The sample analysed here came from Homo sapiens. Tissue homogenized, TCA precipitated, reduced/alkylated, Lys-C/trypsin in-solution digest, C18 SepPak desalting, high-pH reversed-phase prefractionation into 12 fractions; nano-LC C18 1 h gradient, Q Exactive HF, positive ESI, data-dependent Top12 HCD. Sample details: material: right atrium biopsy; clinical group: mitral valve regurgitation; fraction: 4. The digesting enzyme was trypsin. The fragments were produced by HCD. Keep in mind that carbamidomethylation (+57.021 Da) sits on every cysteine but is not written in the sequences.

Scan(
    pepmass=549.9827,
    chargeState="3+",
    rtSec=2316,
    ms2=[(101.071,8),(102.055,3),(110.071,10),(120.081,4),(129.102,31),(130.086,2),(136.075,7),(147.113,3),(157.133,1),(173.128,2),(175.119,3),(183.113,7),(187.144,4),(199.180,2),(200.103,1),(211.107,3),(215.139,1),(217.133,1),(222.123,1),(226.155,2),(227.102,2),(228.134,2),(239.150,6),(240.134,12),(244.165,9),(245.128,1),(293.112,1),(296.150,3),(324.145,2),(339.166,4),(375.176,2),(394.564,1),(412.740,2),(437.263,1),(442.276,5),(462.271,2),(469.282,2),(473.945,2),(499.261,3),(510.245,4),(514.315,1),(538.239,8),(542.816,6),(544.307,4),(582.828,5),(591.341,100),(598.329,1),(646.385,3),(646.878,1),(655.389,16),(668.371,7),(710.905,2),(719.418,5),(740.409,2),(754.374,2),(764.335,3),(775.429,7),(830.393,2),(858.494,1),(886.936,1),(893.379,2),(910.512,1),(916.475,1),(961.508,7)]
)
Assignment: (-17.03)-QVQKPFLRPELGPR (99%)
PTMs: cyclisation to pyroglutamate on the N-terminus | Bonds covered: 9 of 13 | Observed mass: 1646.926 Da
Annotation: y1 at 175.119 | y4 at 442.276 | y6 at 668.371 | y8++ at 469.282 | y9++ at 542.816 | y10++ at 591.341 | y11++ at 655.389 | y11+++ at 437.263 | y12++ at 719.418 | b2 at 211.107 | b3 at 339.166 | b7++ at 412.740 | y10-NH3++ at 582.828 | y11-H2O++ at 646.385 | y11-NH3++ at 646.878 | y12-NH3++ at 710.905 | a2 at 183.113 | p-NH3+++ at 544.307 | internal PF-CO at 217.133 | internal KP at 226.155 | internal PE at 227.102 | internal VQ at 228.134 | internal PF at 245.128 | internal PFLR at 514.315 | internal PFLRPE at 740.409 | imm Q at 101.071 | imm E at 102.055 | imm F at 120.081